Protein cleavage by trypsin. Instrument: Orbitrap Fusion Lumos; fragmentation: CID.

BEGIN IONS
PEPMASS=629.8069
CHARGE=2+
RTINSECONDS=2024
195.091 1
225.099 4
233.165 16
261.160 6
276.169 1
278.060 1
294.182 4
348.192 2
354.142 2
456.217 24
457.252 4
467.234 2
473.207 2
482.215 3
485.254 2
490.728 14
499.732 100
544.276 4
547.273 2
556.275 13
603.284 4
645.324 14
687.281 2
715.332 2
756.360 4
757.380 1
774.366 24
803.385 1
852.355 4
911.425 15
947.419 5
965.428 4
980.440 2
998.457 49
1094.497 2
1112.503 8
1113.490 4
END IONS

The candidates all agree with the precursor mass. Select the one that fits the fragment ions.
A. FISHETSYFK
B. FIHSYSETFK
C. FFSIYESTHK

A - FISHETSYFK. Ion types: b and y; matched: 14 for A, 9 for B and 2 for C.

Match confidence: near certain, 99%
Peak labels:
499.73  y8++
998.46  y8
456.22  y7++
774.37  y6
233.17  a2
911.43  y7
490.73  y8-H2O++
645.32  y5
556.28  y9++
1112.50  b9
261.16  b2
947.42  b8-H2O
756.36  y6-H2O
294.18  y2
225.10  SH internal
965.43  b8
544.28  y4
547.27  y9-H2O++
980.44  y8-H2O
348.19  b3
1094.50  b9-H2O
354.14  SHE internal
485.25  b4
276.17  y2-H2O